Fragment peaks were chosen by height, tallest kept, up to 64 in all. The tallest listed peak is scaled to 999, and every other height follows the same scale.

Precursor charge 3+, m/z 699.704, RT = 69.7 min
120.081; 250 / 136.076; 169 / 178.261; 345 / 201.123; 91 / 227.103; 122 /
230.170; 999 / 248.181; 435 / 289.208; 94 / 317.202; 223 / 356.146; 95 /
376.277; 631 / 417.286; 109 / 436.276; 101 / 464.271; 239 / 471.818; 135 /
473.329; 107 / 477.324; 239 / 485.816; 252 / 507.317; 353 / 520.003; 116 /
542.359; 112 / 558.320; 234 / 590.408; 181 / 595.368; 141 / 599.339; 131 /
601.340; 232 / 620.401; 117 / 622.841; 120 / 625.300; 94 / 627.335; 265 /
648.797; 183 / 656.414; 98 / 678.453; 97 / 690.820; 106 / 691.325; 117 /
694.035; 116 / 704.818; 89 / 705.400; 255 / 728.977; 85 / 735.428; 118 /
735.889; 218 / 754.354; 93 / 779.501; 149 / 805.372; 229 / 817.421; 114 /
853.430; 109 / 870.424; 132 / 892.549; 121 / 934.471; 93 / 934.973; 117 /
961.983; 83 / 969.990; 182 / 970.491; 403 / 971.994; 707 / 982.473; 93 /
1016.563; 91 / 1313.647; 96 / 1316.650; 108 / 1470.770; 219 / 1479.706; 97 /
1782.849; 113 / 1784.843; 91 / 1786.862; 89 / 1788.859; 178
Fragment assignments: nothing assigned
Peptide candidates: unidentified
Measured neutral mass: 2096.090 Da

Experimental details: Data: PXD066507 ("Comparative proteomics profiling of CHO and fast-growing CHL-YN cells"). Organism of origin: Cricetulus griseus. Experimental condition: tmt channels: CHO-K1-IgG cells, CHL-YN-IgG cells, lung tissue (triplicates); fraction: 12. Digestion: trypsin. Fragmentation by HCD; spectra measured on Orbitrap Fusion Lumos.